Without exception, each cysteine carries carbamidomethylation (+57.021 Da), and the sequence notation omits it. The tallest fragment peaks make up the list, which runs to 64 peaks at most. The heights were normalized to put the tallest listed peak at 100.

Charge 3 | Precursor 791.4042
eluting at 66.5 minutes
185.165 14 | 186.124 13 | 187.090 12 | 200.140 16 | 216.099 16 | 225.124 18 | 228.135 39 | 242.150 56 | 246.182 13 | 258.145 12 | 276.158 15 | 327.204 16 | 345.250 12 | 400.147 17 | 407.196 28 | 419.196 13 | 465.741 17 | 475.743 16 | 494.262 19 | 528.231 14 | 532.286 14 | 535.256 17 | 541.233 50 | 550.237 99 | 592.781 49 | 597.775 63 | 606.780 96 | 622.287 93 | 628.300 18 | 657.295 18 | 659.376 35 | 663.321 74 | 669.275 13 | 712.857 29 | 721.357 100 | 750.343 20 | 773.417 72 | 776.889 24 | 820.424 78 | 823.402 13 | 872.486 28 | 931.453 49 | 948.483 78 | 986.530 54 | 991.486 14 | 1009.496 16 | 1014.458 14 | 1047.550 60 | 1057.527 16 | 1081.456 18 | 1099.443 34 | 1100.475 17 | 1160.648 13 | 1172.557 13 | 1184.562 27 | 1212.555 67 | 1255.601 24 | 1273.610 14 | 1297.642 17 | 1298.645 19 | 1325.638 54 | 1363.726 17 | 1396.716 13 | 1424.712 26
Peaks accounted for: 276.158: y_2 +EK, 407.196: y_3 +M, 535.256: y_4 +Q, 622.287: y_5 +S, 721.357: y_6 +V, 820.424: y_7 +V, 948.483: y_8 +Q, 1047.550: y_9 +V, 400.147: b_3 +MMH, 657.295: b_5 +TR, 550.237: b_9++, 1212.555: b_10 +L, 606.780: b_10++, 1325.638: b_11 +L, 663.321: b_11++, 1424.712: b_12 +V, 712.857: b_12++, 776.889: b_13++ +Q, 258.145: y_2-H2O, 931.453: y_8-NH3, 465.741: y_8-H2O++, 1081.456: b_9-H2O, 541.233: b_9-H2O++, 597.775: b_10-H2O++, 1184.562: a_10, 1297.642: a_11, 1396.716: a_12, 200.140: int(VQ-CO), 216.099: int(SQ), 228.135: int(VQ), 327.204: int(VQV), 1298.645: a_11 M+1
Best match: MMHTRPEESLLVQVVSQMEK [90%]
Modified residues: none; Elemental formula: C100H170N28O32S3; Intensity explained: 66%; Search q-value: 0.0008
Likely interfering peptide: LQESEVHSVYTLNVNGQEVVK [z=3] - 242.150: b_2, 246.182: y_2, 345.250: y_3, 659.376: y_6, 773.417: y_7, 823.402: b_7, 872.486: y_8, 986.530: y_9, 1009.496: b_9, 1172.557: b_10, 1273.610: b_11, 1363.726: y_12

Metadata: Protease: trypsin. Fragmentation by HCD.